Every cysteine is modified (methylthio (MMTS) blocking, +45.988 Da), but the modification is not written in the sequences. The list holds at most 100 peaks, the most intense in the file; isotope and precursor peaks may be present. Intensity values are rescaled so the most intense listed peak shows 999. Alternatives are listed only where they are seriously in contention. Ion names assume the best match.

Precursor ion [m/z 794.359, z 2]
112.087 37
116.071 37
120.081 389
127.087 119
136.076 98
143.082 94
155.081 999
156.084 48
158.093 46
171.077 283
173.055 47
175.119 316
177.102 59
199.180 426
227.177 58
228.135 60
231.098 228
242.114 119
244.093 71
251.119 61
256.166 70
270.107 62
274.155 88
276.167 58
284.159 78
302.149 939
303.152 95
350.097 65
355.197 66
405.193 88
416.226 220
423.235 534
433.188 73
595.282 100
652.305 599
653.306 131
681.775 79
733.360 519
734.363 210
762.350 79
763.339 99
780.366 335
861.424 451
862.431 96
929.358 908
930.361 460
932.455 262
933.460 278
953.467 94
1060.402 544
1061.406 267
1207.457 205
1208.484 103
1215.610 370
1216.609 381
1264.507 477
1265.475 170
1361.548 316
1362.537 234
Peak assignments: 155.081: PG internal, 302.149: PGF internal, 929.358: y8+, 652.305: y6+, 1060.402: y9+, 423.235: y3+, 1264.507: y11+, 930.361: y8+ isotope, 199.180: a2+, 120.081: Imm-F, 780.366: y7+, 1361.548: y12+, 175.119: y1+, 1061.406: y9+ isotope, 1207.457: y10+, 653.306: y6+ isotope, 127.087: PG-CO internal, 595.282: y5+, 763.339: y7-NH3+, 303.152: PGF internal isotope, 762.350: y7-H2O+, 433.188: PGFM internal, 227.177: b2+, 276.167: y2+, 156.084: PG internal isotope, 173.055: GD internal, 158.093: y1-NH3+, 112.087: Imm-R-NH3
Putative peptide: IIPGFMCQGGDFTR (prob. 0.99)
PTMs: only the fixed ones; Molecular formula: C69H106N18O19S3; Theoretical neutral mass: 1586.7044 Da; Share of listed intensity explained: 63%; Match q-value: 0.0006; Neutral mass: 1586.703 Da

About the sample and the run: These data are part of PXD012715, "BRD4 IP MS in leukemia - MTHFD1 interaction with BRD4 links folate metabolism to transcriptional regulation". Taxon: Homo sapiens. Digestion enzyme: trypsin. The instrument was Q Exactive, and the fragmentation method was HCD.